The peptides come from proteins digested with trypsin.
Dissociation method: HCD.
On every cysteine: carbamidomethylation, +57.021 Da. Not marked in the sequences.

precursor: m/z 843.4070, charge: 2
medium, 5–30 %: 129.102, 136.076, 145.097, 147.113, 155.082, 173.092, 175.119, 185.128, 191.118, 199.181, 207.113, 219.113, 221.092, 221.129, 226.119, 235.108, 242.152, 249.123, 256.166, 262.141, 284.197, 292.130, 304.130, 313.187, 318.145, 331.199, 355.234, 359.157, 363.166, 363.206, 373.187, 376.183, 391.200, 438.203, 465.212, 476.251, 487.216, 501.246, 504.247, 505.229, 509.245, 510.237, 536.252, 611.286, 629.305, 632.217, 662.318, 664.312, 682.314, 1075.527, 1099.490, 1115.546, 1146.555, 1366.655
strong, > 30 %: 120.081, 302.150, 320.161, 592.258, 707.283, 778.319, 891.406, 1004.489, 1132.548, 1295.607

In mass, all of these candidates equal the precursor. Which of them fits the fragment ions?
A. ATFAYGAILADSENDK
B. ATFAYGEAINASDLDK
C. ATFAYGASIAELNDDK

It's A: ATFAYGAILADSENDK.

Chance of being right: 0.99
Labelled peaks: imm. F (120.081) | y1-H2O (129.102) | imm. Y (136.076) | a2 (145.097) | y1 (147.113) | b2-H2O (155.082) | b2 (173.092) | int(AI) (185.128) | int(FA-CO) (191.118) | int(AY-CO) (207.113) | int(FA) (219.113) | int(YG) (221.092) | int(TF-CO) (221.129) | int(AY) (235.108) | int(GAI) (242.152) | int(TF) (249.123) | y2 (262.141) | int(AYG) (292.130) | b3-H2O (302.150) | b3 (320.161) | int(GAIL) (355.234) | y3-NH3 (359.157) | int(AYGA) (363.166) | a4 (363.206) | b4-H2O (373.187) | y3 (376.183) | b4 (391.200) | y4-H2O (487.216) | y4 (505.229) | b5-H2O (536.252) | y5 (592.258) | b6 (611.286) | b7-H2O (664.312) | b7 (682.314) | y6 (707.283) | y7 (778.319) | y8 (891.406) | y9 (1004.489) | y10 (1075.527) | y11 (1132.548) | y12 (1295.607) | y13 (1366.655)